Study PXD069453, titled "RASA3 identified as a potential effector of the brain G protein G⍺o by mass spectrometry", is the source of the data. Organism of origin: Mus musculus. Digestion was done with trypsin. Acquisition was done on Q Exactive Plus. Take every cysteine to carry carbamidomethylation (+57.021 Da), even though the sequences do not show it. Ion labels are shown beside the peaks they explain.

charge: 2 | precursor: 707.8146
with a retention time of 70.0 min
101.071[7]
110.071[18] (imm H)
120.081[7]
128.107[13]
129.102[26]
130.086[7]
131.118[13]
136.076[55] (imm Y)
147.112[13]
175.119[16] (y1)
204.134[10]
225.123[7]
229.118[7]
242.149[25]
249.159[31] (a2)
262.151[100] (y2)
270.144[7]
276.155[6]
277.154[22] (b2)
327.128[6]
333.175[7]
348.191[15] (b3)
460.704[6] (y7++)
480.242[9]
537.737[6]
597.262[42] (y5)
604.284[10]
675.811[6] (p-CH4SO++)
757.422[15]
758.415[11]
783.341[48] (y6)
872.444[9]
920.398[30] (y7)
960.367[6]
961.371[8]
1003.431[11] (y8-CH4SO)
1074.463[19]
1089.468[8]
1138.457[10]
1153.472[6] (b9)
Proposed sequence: IYAM[+15.9949]HWGYDSR (prob. 99%)
PTMs: oxidation on M4
Chemical formula: C64H87N17O18S
Protein: Guanine nucleotide-binding protein subunit beta-4 (Gnb4, P29387)
Position in protein: 58-68
Species: Mus musculus
Order taken from the database: I1-Y2, G7-D9